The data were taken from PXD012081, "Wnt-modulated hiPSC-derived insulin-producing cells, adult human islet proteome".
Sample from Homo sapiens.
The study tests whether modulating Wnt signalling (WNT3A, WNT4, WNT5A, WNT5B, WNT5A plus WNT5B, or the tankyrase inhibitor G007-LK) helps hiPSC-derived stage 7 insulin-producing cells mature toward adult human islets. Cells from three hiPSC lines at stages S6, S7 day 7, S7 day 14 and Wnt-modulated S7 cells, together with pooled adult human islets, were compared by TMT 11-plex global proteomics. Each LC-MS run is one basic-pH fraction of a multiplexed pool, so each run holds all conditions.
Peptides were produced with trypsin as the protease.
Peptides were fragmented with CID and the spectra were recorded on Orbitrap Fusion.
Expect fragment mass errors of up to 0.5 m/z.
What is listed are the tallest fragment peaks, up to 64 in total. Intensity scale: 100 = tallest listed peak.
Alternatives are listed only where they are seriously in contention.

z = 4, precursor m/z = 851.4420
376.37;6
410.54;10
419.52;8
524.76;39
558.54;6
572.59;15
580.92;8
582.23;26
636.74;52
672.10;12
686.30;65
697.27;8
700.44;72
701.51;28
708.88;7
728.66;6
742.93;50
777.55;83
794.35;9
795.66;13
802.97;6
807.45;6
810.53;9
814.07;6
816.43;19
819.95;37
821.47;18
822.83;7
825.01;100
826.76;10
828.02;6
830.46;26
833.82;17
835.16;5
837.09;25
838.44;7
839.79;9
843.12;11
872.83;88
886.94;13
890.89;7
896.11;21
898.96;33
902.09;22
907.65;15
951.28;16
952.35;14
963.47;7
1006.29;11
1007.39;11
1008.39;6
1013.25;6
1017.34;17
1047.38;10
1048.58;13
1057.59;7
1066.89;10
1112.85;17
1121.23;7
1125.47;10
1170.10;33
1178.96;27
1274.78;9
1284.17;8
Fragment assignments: no ion series assigned
Possible identities: unassigned
Observed mass: 3401.739 Da